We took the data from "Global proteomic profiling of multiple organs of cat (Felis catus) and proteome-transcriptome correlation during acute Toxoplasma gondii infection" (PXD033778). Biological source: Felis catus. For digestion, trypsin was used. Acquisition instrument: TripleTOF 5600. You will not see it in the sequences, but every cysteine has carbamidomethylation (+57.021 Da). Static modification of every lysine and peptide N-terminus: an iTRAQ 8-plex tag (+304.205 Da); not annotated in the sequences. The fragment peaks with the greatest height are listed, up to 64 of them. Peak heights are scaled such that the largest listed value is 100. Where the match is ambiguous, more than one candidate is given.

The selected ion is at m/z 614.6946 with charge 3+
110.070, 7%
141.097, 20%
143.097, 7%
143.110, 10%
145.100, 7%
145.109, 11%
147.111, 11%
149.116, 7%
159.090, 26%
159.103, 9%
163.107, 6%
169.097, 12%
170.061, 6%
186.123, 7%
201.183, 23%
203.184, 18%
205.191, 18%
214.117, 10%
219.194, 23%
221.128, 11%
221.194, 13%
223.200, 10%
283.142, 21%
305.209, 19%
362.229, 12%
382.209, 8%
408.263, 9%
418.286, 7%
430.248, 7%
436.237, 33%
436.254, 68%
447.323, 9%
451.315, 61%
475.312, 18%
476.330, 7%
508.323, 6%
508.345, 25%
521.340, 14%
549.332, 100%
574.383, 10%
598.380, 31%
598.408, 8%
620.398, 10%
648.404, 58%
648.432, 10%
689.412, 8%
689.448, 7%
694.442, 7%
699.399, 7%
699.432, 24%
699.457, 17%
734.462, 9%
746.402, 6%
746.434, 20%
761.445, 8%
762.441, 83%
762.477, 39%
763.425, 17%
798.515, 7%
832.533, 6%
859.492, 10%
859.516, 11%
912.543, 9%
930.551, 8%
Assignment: MLVNPANVTFK
Est. probability: 0.99
PTMs: only the fixed ones
Formula: C70[13C]14H140N20[15N]2O21S
Precursor mass error: -4.1 ppm
Share of listed intensity explained: 48%
Order not fixed by the main ion series: none
Fragment ions: int(PA) = 169.097, int(VN-28) = 186.123, int(VN) = 214.117, int(NPA) = 283.142, int(VNPA) = 382.209, a1 = 408.263, b1 = 436.254, y1 = 451.315, a2 = 521.340, b2 = 549.332, y2 = 598.380, b3 = 648.404, y3 = 699.432, b4 = 762.441, y4 = 798.515, b5 = 859.492, y5 = 912.543, b6 = 930.551